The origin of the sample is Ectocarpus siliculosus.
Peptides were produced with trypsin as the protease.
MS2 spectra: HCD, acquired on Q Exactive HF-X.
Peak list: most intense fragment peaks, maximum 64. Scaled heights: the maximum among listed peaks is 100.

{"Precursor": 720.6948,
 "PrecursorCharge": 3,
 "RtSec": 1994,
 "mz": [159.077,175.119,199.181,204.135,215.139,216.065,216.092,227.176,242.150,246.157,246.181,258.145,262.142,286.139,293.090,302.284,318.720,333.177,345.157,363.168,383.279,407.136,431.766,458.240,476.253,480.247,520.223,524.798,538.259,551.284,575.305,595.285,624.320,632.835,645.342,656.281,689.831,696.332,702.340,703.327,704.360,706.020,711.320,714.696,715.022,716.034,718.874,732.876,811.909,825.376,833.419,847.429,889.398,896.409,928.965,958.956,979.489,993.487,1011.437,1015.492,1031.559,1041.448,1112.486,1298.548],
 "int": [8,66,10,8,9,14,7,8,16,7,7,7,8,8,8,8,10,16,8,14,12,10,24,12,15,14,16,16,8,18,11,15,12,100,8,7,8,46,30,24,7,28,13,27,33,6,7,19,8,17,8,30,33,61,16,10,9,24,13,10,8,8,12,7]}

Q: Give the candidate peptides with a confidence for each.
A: LLRPRPEGETDAETGAYER
Certainty: 99%

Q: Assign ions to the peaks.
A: b11^2 632.835, y1 175.119, y8 896.409, y6 696.332, y16^2 889.398, precursor-NH3^3 715.022, b16^2 847.429, precursor-H2O^3 714.696, b7^2 431.766, b18^2 993.487, b13^2 732.876, y7 825.376, b9^2 524.798, b17^2 928.965, y5 595.285, y9 1011.437, b11-NH3^2 624.320, b3 383.279, y10 1112.486, a2 199.181, y18-NH3^2 1015.492, b5^2 318.720, b15^2 811.909, b9-NH3 1031.559, b2 227.176, int(TG) 159.077, y4 538.259, y12 1298.548

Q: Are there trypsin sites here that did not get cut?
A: None.

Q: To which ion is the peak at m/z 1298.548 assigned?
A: The signal at m/z 1298.548 is annotated y12: the last 12 residues (GETDAETGAYER), charge 1+.